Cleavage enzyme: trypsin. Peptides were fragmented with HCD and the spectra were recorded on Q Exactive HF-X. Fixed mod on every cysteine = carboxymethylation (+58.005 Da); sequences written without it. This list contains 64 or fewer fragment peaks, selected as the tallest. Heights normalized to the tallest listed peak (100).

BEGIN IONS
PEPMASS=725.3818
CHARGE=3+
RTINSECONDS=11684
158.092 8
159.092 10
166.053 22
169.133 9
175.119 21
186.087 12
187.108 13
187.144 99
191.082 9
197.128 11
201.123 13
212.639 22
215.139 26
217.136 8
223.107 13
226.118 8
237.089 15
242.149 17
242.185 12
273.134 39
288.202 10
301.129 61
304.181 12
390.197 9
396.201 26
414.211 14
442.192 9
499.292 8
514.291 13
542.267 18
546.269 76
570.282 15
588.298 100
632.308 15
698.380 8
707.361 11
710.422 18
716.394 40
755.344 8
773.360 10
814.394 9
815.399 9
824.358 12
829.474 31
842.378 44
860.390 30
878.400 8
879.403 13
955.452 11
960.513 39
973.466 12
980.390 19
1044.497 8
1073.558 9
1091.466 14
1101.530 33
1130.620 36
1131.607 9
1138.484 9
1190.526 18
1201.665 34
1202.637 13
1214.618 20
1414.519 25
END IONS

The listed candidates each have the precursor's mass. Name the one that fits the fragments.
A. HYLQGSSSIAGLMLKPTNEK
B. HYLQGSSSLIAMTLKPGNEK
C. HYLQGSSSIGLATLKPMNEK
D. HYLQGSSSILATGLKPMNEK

Answer A: HYLQGSSSIAGLMLKPTNEK. Looking at matched b and y ions, we get 16 for A, 8 for B, 10 for C and 8 for D.

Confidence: confident, 99%
Annotation:
390.197: y3
588.298: y5
716.394: y6
829.474: y7
960.513: y8
1130.620: y10
1201.665: y11
301.129: b2
414.211: b3
542.267: b4
773.360: b7
860.390: b8
973.466: b9
1044.497: b10
1101.530: b11
1214.618: b12
570.282: y5-18
698.380: y6-18
396.201: b3-18
755.344: b7-18
842.378: b8-18
955.452: b9-18
273.134: a2
158.092: internal-QG-28
186.087: internal-QG
201.123: internal-SI
242.149: internal-LQ
242.185: internal-LK
442.192: internal-PTNE